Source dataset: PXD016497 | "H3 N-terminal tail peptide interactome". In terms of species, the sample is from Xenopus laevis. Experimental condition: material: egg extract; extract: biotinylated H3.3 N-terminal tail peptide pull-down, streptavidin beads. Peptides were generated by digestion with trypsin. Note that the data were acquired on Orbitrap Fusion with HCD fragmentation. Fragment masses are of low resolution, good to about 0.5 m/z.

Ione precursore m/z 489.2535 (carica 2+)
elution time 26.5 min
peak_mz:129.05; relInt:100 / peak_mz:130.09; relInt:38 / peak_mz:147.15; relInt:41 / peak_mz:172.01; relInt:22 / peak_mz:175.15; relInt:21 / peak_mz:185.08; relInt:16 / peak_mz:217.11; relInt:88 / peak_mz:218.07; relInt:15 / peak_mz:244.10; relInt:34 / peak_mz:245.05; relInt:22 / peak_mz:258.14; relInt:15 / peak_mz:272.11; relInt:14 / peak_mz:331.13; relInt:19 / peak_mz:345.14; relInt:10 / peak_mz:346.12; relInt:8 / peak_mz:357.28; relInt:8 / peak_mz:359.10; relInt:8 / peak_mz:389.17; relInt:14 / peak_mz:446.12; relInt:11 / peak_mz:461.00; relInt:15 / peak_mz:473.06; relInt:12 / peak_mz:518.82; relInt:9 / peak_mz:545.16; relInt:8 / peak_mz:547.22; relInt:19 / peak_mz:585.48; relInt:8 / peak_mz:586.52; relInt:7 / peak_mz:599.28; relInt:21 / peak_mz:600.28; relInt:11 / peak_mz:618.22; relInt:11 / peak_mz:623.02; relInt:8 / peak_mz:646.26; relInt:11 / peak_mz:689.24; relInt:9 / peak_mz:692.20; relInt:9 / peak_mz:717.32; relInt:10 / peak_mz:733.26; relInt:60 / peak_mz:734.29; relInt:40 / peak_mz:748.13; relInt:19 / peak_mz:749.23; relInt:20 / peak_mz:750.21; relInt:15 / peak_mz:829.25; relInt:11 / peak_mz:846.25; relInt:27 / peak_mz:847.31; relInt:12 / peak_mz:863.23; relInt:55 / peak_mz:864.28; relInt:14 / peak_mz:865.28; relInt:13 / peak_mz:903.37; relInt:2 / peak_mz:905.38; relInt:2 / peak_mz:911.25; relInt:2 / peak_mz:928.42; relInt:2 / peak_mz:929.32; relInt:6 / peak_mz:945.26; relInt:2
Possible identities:
#1 MLSVTDSPK (prob. 0.99)
Modified residues: none; Intensity explained: 46%; Backbone bonds with an ion: 8 of 8; Stretches of unproven order: none
Fragment matches: 129.05 y1-H2O, 147.15 y1, 217.11 a2, 244.10 y2, 245.05 b2, 331.13 y3, 446.12 y4, 547.22 y5, 646.26 y6, 733.26 y7, 846.25 y8, 847.31 y8 isotope